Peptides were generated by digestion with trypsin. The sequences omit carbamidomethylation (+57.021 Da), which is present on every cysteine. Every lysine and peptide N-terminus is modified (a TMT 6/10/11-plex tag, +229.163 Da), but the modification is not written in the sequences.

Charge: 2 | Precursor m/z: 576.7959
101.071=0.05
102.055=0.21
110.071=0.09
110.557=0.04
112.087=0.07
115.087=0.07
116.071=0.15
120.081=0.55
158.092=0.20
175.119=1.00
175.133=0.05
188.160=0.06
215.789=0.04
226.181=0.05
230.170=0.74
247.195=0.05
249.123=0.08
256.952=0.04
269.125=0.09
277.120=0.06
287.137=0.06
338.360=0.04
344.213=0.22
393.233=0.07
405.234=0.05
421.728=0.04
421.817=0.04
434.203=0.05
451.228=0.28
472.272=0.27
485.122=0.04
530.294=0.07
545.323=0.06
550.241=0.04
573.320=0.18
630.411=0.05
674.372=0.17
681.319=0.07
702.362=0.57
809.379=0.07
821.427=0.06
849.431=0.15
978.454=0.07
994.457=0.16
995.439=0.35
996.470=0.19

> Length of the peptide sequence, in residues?
7 residues long.

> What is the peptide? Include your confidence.
- NQTEFER (prob. 99%)

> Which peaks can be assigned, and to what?
101.07 (imm Q); 102.06 (imm E); 112.09 (imm R-NH3); 120.08 (imm F); 158.09 (y1-NH3); 175.12 (y1); 230.17 (cleaved tag); 249.12 (int(EF-CO)); 277.12 (int(EF)); 287.14 (y2-NH3); 344.21 (b1); 434.20 (y3-NH3); 451.23 (y3); 472.27 (b2); 545.32 (a3); 573.32 (b3); 674.37 (a4); 681.32 (y5); 702.36 (b4); 809.38 (y6); 849.43 (b5)

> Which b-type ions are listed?
b1, b2, b3, b4 and b5.

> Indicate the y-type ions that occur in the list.
y1, y3, y5 and y6.

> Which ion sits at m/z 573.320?
Ion: b3. m/z: 573.320. Corresponds to the first 3 residues (NQT), charge 1+.

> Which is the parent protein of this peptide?
Cyclin-dependent kinase 9 (CDK9, P50750), residues 364 to 370.